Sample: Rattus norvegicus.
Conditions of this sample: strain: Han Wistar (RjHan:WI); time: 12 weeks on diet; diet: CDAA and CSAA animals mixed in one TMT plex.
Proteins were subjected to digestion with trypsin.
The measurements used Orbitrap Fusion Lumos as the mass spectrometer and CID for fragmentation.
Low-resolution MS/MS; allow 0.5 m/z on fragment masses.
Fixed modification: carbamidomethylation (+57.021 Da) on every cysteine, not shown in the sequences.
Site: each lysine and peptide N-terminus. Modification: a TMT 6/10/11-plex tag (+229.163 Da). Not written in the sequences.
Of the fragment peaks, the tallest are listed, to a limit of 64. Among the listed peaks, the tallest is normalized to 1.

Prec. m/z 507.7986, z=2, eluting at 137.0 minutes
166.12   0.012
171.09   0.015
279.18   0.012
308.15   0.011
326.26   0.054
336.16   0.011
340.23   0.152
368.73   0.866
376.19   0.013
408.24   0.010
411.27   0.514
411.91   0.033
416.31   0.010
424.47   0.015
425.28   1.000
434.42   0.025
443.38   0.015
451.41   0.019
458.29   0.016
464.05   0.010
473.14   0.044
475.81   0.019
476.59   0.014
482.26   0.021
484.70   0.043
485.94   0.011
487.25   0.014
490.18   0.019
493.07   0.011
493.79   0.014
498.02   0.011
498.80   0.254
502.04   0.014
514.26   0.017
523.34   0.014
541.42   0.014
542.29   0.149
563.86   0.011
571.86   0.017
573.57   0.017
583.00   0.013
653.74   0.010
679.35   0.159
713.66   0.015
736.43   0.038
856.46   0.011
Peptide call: VNVHGIF
Reliability: almost certain
Other possibilities: -
Chemical formula: C45[13C]4H76N11[15N]O11 | Calculated monoisotopic mass: 1013.5861 Da | Bonds covered: 3 of 6 | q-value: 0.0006 | Observed mass: 1013.583 Da | Peptide ends: one end was not made by the enzyme | Residues the ladder does not order: V1-V3, I6-F7
Assigned peaks:
ion	m/z
b4++	340.23
b5++	368.73
b2-H2O+ or b6++	425.28
y4+	473.14
precursor-H2O++	498.80
b3+	542.29
b4+	679.35
b5+	736.43